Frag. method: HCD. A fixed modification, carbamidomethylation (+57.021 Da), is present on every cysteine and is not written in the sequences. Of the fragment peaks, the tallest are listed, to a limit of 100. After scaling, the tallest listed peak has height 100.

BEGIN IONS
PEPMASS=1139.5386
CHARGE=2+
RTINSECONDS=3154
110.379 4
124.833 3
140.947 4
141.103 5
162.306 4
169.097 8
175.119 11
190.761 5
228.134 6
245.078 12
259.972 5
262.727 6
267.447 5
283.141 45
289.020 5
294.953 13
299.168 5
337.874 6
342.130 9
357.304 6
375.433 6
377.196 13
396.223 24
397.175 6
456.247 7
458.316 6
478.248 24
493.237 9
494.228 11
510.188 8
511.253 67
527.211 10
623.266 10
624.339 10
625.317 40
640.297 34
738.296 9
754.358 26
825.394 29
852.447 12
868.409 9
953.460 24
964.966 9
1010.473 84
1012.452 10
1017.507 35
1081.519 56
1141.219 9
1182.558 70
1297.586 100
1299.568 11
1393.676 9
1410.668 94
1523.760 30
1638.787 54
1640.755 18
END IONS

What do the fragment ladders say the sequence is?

Precursor: m/z 1139.5386; charge: 2+; neutral mass: 2277.063 Da.

The y ladder begins at 19.018 (water plus a proton) and is read from the C-terminus:
y1 175.119: +156.101 = R
y3 377.196: +202.077 = a gap that could be A + M, or D + S, or T + T
y4 478.248: +101.052 = T
y5 625.317: +147.069 = F
y6 754.358: +129.041 = E
y7 825.394: +71.036 = A
y8 953.460: +128.066 = Q
y9 1010.473: +57.013 = G
y10 1081.519: +71.046 = A
y11 1182.558: +101.039 = T
y12 1297.586: +115.028 = D
y13 1410.668: +113.082 = L/I
y14 1523.760: +113.092 = L/I
y15 1638.787: +115.027 = D
Between the last y ion and the whole peptide (MH+): 639.28 = residues left unassigned

The b-ion series, read from the N-terminus, with a start of 1.007 (one proton):
b2 245.078: +244.071 = a gap that could be D + E, or M(+15.99) + P
b3 342.130: +97.052 = P
b5 527.211: +185.081 = a gap that could be A + N, or G + Q
b6 640.297: +113.086 = L/I
b8 868.409: +228.112 = a gap that could be D + L/I, or E + V, or M + P

What the steps support is (244.071 Da)P(185.081 Da)LDLLDTAGQAEFT(202.077 Da)R; they leave the rest open. L is written for L/I.

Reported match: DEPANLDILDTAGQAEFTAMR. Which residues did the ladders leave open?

DE accounts for the 244.071 gap (calc. 244.070).
AN accounts for the 185.081 gap (calc. 185.080).
AM accounts for the 202.077 gap (calc. 202.078).
The peptide's calculated mass is 2277.058 Da.

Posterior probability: 0.99
Peak annotations:
internal-PA-CO 141.103
internal-PA 169.097
y1 175.119
internal-NL 228.134
b2 245.078
internal-PAN 283.141
b3 342.130
y3 377.196
internal-PANL 396.223
internal-NLDI 456.247
y4 478.248
b5-NH3 510.188
internal-PANLD 511.253
b5 527.211
b6-NH3 623.266
internal-PANLDI 624.339
y5 625.317
b6 640.297
b7-NH3 738.296
y6 754.358
y7 825.394
b8 868.409
y8 953.460
y9 1010.473
y19 2+ 1017.507
y10 1081.519
y11 1182.558
y12 1297.586
y13 1410.668
y14 1523.760
y15 1638.787